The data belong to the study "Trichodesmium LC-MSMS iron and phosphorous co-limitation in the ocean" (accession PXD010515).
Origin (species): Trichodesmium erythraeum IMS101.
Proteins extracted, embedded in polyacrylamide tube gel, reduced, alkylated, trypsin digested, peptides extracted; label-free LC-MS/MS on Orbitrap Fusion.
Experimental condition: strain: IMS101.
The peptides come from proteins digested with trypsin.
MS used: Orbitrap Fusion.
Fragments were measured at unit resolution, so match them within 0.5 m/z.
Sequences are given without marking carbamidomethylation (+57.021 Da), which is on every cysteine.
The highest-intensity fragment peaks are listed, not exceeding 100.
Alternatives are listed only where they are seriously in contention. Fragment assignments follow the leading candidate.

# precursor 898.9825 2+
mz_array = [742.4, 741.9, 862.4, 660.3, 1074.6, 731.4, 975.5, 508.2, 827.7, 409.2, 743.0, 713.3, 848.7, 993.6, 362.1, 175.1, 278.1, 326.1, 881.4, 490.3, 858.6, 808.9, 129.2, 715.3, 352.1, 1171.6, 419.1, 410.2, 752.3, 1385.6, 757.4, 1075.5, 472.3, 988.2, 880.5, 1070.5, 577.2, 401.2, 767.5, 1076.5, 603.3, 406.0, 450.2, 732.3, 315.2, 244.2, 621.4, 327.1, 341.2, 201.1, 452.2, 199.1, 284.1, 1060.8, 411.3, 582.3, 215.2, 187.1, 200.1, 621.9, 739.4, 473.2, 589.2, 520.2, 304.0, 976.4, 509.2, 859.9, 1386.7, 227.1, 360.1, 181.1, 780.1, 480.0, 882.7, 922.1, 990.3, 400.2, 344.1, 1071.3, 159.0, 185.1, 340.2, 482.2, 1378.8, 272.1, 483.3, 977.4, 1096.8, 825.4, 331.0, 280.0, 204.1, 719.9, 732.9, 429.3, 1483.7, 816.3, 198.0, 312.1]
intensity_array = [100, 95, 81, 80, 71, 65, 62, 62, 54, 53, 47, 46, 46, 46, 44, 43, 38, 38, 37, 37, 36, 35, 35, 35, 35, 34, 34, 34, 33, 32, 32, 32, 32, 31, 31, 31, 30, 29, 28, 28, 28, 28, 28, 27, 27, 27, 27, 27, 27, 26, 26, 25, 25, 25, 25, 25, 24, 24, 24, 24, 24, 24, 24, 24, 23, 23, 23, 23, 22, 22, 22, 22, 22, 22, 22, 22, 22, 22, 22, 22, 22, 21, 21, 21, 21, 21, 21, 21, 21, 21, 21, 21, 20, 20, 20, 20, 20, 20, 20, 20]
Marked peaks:
204.1	y2
362.1	y4
490.3	y5
603.3	y6
660.3	y7
731.4	y8
862.4	y9
975.5	y10
1074.6	y11
1385.6	y14
742.4	y15^2
315.2	b3
509.2	b5
344.1	y4-H2O
159.0	a2
582.3	a6
187.1	b2 or y2-NH3
732.3	y8 isotope
976.4	y10 isotope
1075.5	y11 isotope
1386.7	y14 isotope
Match: ADQPPTIVLMAGLQGTGK
Est. probability: 0.99
Modified residues: none | Precursor error: +0.1 ppm | Share of listed intensity explained: 27% | Bonds covered: 12 of 17 | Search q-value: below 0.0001 | Protein: Signal recognition particle protein (ffh, Q111T7) | Order taken from the database: A1-Q3, T6-I7, G15-T16, G17-K18